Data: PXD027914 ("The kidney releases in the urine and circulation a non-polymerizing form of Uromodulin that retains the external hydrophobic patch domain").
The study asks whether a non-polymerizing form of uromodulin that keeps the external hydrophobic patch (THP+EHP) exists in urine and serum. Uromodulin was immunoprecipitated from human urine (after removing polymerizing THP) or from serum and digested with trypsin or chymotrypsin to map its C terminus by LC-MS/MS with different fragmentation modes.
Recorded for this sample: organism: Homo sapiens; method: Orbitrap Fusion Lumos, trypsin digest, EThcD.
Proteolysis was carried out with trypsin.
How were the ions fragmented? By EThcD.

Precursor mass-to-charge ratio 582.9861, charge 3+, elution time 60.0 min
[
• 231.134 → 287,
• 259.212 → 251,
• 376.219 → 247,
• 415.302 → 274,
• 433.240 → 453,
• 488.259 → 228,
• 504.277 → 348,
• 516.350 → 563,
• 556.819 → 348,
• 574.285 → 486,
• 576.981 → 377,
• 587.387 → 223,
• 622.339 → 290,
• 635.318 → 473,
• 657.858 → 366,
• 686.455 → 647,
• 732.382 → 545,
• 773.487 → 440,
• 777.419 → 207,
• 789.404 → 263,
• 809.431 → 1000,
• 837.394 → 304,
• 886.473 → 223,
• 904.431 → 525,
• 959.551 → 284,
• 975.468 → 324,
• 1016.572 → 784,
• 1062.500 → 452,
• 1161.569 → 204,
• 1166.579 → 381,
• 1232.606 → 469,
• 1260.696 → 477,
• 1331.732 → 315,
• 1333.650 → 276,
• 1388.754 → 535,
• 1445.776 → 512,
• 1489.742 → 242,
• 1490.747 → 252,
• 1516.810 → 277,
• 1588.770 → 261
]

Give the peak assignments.
231.134 -> y2-17, 259.212 -> c2, 376.219 -> y4, 415.302 -> c4, 433.240 -> y5, 488.259 -> z6, 504.277 -> y6, 516.350 -> c5, 556.819 -> b12^2, 576.981 -> p-18^3, 587.387 -> c6, 622.339 -> b13^2, 635.318 -> y7, 657.858 -> b14^2, 686.455 -> c7, 732.382 -> z8, 773.487 -> c8, 789.404 -> z9, 809.431 -> c18^2, 904.431 -> z10, 959.551 -> c10, 975.468 -> z11, 1016.572 -> c11, 1062.500 -> z12, 1161.569 -> z13, 1232.606 -> z14, 1260.696 -> c13, 1331.732 -> c14, 1333.650 -> z15, 1388.754 -> c15, 1445.776 -> c16, 1489.742 -> z17, 1490.747 -> z17+1, 1516.810 -> c17

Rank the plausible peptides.
IKGVTAVSADGLMAGGATK
Chance of being right: 99%

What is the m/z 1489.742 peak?
mz=1489.742; ion=z17; description=the last 17 residues (GVTAVSADGLMAGGATK), charge 1+

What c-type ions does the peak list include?
c2, c4, c5, c6, c7, c8, c10, c11, c13, c14, c15, c16, c17 and c18.

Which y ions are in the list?
y4, y5, y6 and y7.

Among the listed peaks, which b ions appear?
b12, b13 and b14.